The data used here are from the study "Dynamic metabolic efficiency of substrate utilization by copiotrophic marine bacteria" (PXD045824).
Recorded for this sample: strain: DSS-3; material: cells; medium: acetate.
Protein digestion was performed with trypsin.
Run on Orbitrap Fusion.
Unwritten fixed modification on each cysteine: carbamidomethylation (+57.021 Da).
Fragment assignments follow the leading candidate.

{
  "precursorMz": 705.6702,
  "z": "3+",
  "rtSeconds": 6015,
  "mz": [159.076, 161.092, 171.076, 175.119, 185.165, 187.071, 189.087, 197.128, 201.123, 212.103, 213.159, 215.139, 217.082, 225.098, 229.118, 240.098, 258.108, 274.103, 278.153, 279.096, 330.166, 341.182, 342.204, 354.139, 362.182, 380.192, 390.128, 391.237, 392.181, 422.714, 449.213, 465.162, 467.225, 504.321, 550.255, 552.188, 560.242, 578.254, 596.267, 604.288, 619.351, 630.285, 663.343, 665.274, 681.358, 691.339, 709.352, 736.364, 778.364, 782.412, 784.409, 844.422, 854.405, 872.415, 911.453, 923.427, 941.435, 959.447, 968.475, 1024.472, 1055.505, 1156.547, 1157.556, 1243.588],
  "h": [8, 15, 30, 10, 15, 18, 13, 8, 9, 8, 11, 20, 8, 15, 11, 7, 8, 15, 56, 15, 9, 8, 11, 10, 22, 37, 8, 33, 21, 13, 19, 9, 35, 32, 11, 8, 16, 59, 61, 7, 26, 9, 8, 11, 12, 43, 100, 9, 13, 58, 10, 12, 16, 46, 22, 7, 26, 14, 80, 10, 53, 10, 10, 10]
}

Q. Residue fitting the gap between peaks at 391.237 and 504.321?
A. The distance between the peaks is 113.084, which fits the residue mass of leucine or isoleucine (L/I), 113.084.

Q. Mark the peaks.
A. [(159.076, "int(GE-CO)"), (161.092, "int(ST-CO)"), (171.076, "int(ST-H2O)"), (187.071, "int(GE)"), (189.087, "int(ST)"), (201.123, "int(DL-CO)"), (215.139, "a2"), (217.082, "int(SE)"), (225.098, "int(HS)"), (229.118, "int(DL)"), (274.103, "int(SGE)"), (278.153, "y2"), (279.096, "int(YD)"), (330.166, "int(SEL)"), (342.204, "int(DLL)"), (354.139, "int(HSE)"), (362.182, "b3-H2O"), (380.192, "b3"), (391.237, "y3"), (392.181, "int(YDL)"), (449.213, "b4-H2O"), (465.162, "int(GEYD)"), (467.225, "b4"), (504.321, "y4"), (578.254, "b5-H2O"), (596.267, "b5"), (619.351, "y5"), (681.358, "a6"), (691.339, "b6-H2O"), (709.352, "b6"), (782.412, "y6"), (844.422, "a7"), (854.405, "b7-H2O"), (872.415, "b7"), (911.453, "y7"), (941.435, "b8-H2O"), (959.447, "b8"), (968.475, "y8"), (1055.505, "y9"), (1156.547, "y10"), (1157.556, "y10 13C"), (1243.588, "y11")]

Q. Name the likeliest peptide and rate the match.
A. EIHSELYSTSGEYDLLMK, probability 99%

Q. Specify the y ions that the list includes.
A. y2, y3, y4, y5, y6, y7, y8, y9, y10 and y11.

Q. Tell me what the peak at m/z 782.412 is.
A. m/z: 782.412 | Ion: y6 | Description: the last 6 residues (YDLLMK), charge 1+

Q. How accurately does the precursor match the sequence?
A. Using the theoretical m/z of 705.6699, one obtains an error of +0.5 ppm.